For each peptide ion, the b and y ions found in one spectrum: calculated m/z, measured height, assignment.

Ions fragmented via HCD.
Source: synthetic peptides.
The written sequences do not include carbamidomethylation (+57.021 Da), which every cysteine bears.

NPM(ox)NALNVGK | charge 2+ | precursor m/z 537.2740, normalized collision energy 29
1. 147.113	11 = y1
2. 204.134	27 = y2
3. 212.103	6 = b2
4. 303.203	9 = y3
5. 359.138	5 = b3
6. 417.246	13 = y4
7. 431.726	6 = y8^2
8. 473.181	2 = b4
9. 480.253	100 = y9^2
10. 530.330	14 = y5
11. 544.218	4 = b5
12. 601.367	11 = y6
13. 657.302	5 = b6
14. 715.410	27 = y7
15. 771.345	2 = b7
16. 862.445	9 = y8
17. 870.414	2 = b8
18. 927.435	2 = b9
19. 959.498	2 = y9

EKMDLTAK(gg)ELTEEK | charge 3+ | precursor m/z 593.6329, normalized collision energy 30
1. 147.113	26 = y1
2. 258.145	21 = b2
3. 276.155	33 = y2
4. 389.185	7 = b3
5. 405.198	19 = y3
6. 495.759	46 = y7^2
7. 504.212	9 = b4
8. 506.246	56 = y4
9. 516.263	5 = b8^2
10. 531.277	24 = y8^2
11. 581.801	20 = y9^2
12. 617.296	14 = b5
13. 619.330	59 = y5
14. 638.343	8 = y10^2
15. 695.857	5 = y11^2
16. 718.344	11 = b6
17. 748.372	100 = y6
18. 752.372	7 = b12^2
19. 761.377	18 = y12^2
20. 789.381	15 = b7
21. 990.510	28 = y7
22. 1061.547	20 = y8
23. 1162.595	6 = y9

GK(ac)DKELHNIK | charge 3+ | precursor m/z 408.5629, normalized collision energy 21
1. 147.113	16 = y1
2. 228.134	20 = b2
3. 256.153	16 = y4^2
4. 260.197	5 = y2
5. 300.653	5 = b5^2
6. 312.695	65 = y5^2
7. 343.161	11 = b3
8. 374.240	17 = y3
9. 377.216	2 = y6^2
10. 425.725	23 = b7^2
11. 441.264	26 = y7^2
12. 471.256	5 = b4
13. 482.746	59 = b8^2
14. 498.777	100 = y8^2
15. 511.299	34 = y4
16. 539.288	25 = b9^2
17. 600.299	43 = b5
18. 624.383	7 = y5
19. 713.383	13 = b6
20. 753.425	7 = y6
21. 850.442	5 = b7

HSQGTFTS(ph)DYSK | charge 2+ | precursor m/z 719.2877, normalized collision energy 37
1. 147.113	67 = y1
2. 225.098	100 = b2
3. 234.145	80 = y2
4. 353.157	16 = b3
5. 397.208	40 = y3
6. 410.178	11 = b4
7. 511.226	20 = b5
8. 512.235	9 = y4
9. 658.294	25 = b6

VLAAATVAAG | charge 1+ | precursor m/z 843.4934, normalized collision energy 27
1. 213.160	9 = b2
2. 218.114	9 = y3
3. 284.197	26 = b3
4. 355.234	51 = b4
5. 418.230	14 = y5
6. 426.271	86 = b5
7. 489.267	6 = y6
8. 527.319	97 = b6
9. 560.304	3 = y7
10. 626.387	100 = b7
11. 697.424	97 = b8
12. 768.461	40 = b9

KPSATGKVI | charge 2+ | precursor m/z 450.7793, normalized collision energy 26
1. 132.102	15 = y1
2. 226.155	14 = b2
3. 231.170	32 = y2
4. 335.698	19 = b7^2
5. 385.232	100 = b8^2
6. 386.732	29 = y8^2
7. 485.272	5 = b5
8. 542.293	17 = b6
9. 588.372	4 = y6
10. 670.388	70 = b7
11. 675.404	15 = y7
12. 769.457	15 = b8
13. 772.456	44 = y8

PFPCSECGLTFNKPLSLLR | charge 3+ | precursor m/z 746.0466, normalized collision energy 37
1. 175.119	18 = y1
2. 245.128	15 = b2
3. 288.203	4 = y2
4. 349.732	3 = y6^2
5. 401.287	4 = y3
6. 488.319	13 = y4
7. 594.859	3 = y10^2
8. 601.403	7 = y5
9. 679.911	2 = y12^2
10. 698.456	100 = y6
11. 759.927	4 = y13^2
12. 824.448	1 = y14^2
13. 826.551	18 = y7
14. 867.964	4 = y15^2
15. 935.339	1 = b8
16. 940.594	22 = y8
17. 947.979	6 = y16^2
18. 996.506	6 = y17^2
19. 1087.662	19 = y9
20. 1188.710	25 = y10
21. 1301.794	4 = y11
22. 1358.815	12 = y12
23. 1518.846	8 = y13
24. 1647.889	3 = y14
25. 1734.921	4 = y15